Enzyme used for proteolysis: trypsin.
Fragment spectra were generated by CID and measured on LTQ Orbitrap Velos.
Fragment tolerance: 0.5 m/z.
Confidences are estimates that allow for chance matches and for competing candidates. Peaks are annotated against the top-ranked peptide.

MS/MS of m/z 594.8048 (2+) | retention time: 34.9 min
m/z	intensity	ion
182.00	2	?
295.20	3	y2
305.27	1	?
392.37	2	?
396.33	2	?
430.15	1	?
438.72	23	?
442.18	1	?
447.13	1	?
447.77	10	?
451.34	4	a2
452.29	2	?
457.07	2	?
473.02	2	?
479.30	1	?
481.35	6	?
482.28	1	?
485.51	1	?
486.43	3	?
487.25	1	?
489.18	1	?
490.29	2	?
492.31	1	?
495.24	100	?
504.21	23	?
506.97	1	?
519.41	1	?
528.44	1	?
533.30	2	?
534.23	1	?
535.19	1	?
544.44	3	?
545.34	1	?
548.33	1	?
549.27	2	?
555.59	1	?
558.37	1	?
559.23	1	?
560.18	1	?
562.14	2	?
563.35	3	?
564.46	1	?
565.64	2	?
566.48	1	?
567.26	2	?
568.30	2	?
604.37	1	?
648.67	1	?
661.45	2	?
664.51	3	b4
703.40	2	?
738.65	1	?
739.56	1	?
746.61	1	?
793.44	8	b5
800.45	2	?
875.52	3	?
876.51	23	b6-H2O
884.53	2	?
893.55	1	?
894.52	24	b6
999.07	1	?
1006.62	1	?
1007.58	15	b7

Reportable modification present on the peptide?
Yes. Modification(s): an iTRAQ 8-plex tag on the N-terminus.

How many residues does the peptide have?
Number of residues: 8.

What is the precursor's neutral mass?
1187.595 Da, obtained as 2 × (m/z − 1.00728).

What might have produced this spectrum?
[iTRAQ8plex]-SSNAETLY [98%]

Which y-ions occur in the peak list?
y2.

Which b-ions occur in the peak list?
b4, b5, b6 and b7.